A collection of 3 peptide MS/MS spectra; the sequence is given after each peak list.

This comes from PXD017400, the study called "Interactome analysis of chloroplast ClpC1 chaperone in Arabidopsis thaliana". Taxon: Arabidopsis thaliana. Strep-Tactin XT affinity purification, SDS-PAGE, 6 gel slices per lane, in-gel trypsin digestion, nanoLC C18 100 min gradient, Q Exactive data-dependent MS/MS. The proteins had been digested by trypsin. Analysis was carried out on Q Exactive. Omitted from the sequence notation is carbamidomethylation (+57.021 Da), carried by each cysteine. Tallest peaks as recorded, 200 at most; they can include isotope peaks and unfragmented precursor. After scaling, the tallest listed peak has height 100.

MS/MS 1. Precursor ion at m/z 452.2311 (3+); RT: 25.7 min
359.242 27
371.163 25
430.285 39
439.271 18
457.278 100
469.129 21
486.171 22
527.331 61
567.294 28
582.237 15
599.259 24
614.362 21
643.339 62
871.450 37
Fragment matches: 457.278 y5; 643.339 y7 +GE; 486.171 b4; 599.259 b5 +L; 582.237 b5-17
Interpretation: NNPCLIGEPGVGK [probable, 90%]
Chemical formula: C57H95N17O19S | Intensity explained: 45% | Bond coverage: 4 of 12 | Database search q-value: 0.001 | Neutral mass: 1353.671 Da

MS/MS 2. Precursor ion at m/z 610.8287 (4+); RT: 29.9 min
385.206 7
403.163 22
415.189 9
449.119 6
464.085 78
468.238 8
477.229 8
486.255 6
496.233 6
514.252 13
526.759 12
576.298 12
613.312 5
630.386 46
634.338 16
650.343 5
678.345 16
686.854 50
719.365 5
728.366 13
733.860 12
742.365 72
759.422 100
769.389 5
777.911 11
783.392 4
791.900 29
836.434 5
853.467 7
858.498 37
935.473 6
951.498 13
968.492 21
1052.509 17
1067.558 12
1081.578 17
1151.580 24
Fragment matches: 630.386 y6; 759.422 y7 +E; 858.498 y8 +V; 403.163 b3 +TDW; 477.229 b8^2; 1052.509 b9 +V; 526.759 b9^2; 1151.580 b10 +V; 576.298 b10^2; 678.345 b12^2 +FG; 742.365 b13^2 +Q; 791.900 b14^2 +V; 733.860 b13-17^2; 783.392 b14-17^2; 385.206 int. VVEG
Interpretation: TDWLDGKHVVFGQVVEGLDVVK [probable, 90%]
Chemical formula: C112H174N28O33 | Intensity explained: 57% | Bond coverage: 9 of 21 | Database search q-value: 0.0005 | Neutral mass: 2439.286 Da

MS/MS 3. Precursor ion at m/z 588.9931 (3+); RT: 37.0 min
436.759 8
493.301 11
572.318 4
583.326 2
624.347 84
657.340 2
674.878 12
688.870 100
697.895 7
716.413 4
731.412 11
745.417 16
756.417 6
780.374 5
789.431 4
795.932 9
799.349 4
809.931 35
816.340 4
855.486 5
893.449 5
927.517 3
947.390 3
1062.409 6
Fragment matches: 780.374 y6; 436.759 b7^2; 493.301 b8^2 +L; 624.347 b10^2 +FD; 688.870 b11^2 +E; 745.417 b12^2 +I; 809.931 b13^2 +E; 795.932 y13-18^2; 657.340 b5-17; 756.417 b6-17; 855.486 b7-17
Interpretation: RRPYTVVLFDEIEK [probable, 85%]
Chemical formula: C81H129N21O23 | Intensity explained: 81% | Bond coverage: 6 of 13 | Neutral mass: 1763.957 Da